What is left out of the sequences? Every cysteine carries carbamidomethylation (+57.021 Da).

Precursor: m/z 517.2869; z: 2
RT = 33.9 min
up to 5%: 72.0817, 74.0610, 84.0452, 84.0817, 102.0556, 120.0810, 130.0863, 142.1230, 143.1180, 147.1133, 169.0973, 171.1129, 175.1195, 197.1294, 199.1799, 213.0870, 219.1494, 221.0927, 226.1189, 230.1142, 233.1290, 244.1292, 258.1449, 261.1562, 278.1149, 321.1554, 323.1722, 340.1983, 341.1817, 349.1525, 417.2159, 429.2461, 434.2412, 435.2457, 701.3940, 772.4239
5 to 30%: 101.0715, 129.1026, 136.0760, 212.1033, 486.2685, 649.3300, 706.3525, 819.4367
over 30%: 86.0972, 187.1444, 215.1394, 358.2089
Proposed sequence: TIIGYGAPNK - 99%
Modifications: none
Molecular formula: C47H76N12O14
Precursor mass error: -1.1 ppm
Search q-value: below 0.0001
Protein's organism: Paracoccus denitrificans
Precursor neutral mass: 1032.559 Da
Stretches of unproven order: T1-I2
Annotation:
a1: 74.0610
K-NH3 immonium: 84.0817
L/I immonium: 86.0972
y1-H2O: 129.1026
y1-NH3: 130.0863
Y immonium: 136.0760
IG-CO internal: 143.1180
y1: 147.1133
AP internal: 169.0973
IG internal: 171.1129
a2: 187.1444
b2-H2O: 197.1294
PN internal: 212.1033
b2: 215.1394
GY internal: 221.0927
GAP internal: 226.1189
y2-NH3: 244.1292
y2: 261.1562
GYG internal: 278.1149
y3-H2O: 340.1983
y3-NH3: 341.1817
GYGA internal: 349.1525
y3: 358.2089
y4: 429.2461
y5: 486.2685
y6: 649.3300
y7: 706.3525
y8: 819.4367

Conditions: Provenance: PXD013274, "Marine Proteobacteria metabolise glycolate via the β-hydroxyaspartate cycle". organism=Paracoccus denitrificans PD1222. Protein digestion was performed with trypsin. Analysis was carried out on Q Exactive.